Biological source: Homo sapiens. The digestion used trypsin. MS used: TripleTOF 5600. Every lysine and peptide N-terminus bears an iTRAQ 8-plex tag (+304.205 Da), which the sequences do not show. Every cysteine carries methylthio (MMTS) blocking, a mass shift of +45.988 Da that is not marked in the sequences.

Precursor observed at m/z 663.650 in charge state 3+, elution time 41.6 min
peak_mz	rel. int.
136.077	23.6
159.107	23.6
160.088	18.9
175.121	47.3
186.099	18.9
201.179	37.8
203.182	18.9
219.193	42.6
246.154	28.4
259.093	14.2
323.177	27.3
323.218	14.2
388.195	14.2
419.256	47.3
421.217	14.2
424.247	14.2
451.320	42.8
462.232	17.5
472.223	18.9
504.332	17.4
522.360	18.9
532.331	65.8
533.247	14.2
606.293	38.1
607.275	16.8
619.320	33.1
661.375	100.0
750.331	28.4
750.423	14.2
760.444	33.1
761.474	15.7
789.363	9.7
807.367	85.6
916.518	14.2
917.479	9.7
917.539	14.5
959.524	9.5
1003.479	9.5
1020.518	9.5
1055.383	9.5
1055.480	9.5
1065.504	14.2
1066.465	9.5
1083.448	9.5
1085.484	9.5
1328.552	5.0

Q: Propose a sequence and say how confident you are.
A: NLEVSSCVGSGGSSEAR (99%)

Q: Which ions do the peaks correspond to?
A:
ion	m/z
y1	175.12
y2	246.15
y4	462.23
y6	606.29
y8	750.33
y9	807.37
y14	1328.55
b1	419.26
b2	532.33
b3	661.38
b4	760.44
y9-H2O	789.36
b6-H2O	916.52
b6-NH3	917.48
b7-H2O	1065.50
b7-NH3	1066.47

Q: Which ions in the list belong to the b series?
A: b1, b2, b3 and b4.

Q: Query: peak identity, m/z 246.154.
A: The ion at m/z 246.154 is y2, corresponding to the last 2 residues (AR), charge 1+.